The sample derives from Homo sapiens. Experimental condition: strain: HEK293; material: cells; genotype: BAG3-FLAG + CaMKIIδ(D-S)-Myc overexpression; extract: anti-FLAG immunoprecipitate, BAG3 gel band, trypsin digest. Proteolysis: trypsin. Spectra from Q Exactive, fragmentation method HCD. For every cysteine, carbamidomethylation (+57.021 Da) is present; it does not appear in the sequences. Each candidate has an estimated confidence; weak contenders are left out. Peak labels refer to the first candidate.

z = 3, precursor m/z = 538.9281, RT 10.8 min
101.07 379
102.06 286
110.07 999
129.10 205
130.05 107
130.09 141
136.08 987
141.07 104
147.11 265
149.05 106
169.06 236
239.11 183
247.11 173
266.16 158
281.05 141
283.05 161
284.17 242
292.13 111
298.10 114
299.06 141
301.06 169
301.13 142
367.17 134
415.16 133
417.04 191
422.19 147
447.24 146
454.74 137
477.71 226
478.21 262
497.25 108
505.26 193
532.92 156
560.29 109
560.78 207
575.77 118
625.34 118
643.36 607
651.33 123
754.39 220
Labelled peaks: immonium H 110.07, immonium Y 136.08, y5 643.36, a1 101.07, immonium E 102.06, y1 147.11, b8-NH3++ 478.21, y2 284.17, b2-NH3 169.06, b8-H2O++ 477.71, y6-NH3 754.39, y9-NH3++ 560.78, y1-H2O 129.10, y8++ 505.26, internal-TH 239.11, y2-H2O 266.16, p-H2O+++ 532.92, y3 447.24, internal-YH 301.13, y1-NH3 130.09, y7++ 454.74, internal-QTH 367.17, b10-H2O++ 575.77, b3-NH3 298.10, internal-YQ 292.13, y9-H2O++ 560.29, internal-PVYH 497.25
Top hit: QGEYQTHQPVYHK, 99%
Formula: C72H103N21O22
Calculated monoisotopic mass: 1613.7587 Da
Mass error: +2.4 ppm
Share of listed intensity explained: 80%
Bond coverage: 6 of 12
Protein match: BAG family molecular chaperone regulator 3 (BAG3, O95817)
Protein positions: 237-249
Organism: Homo sapiens
Observed mass: 1613.762 Da
Specificity: one end was not made by the enzyme
Order taken from the database: Q1-Q5, H7-Q8, P9-V10